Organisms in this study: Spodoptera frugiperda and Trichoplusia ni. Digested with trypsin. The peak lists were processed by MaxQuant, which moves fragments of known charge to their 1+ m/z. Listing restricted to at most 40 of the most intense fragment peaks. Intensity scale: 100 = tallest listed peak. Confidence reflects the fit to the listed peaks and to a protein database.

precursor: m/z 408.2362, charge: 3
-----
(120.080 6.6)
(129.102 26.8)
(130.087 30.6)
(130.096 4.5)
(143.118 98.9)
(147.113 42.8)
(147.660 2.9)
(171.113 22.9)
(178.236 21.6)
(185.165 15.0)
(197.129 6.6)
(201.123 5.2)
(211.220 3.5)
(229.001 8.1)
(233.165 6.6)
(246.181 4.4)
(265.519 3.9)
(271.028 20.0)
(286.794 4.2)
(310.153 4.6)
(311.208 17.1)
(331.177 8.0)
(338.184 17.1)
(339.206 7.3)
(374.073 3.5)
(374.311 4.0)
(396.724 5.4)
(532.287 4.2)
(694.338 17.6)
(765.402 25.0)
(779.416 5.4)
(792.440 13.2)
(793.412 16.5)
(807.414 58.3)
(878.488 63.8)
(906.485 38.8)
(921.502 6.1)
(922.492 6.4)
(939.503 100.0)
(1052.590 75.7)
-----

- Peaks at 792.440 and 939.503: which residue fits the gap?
  The gap equals 147.063 and corresponds to phenylalanine (F), which has a residue mass of 147.068.

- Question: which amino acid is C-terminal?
  Lysine, symbol K.

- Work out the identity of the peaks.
  y1+ +K (147.113), y2+ +V (246.181), y6++ (339.206), y7+ +D (792.440), y7++ (396.724), y8+ +F (939.503), y9+ +I (1052.590), b2+ +AV (171.113), y1-H2O+ (129.102), y1-NH3+ (130.087), y8-H2O+ (921.502), y8-NH3+ (922.492), a2+ (143.118), IFDR internal (532.287), F immonium (120.080)

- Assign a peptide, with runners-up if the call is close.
  AVIFDRFAGVK, 0.99

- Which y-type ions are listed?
  y1, y2, y6, y7, y8 and y9.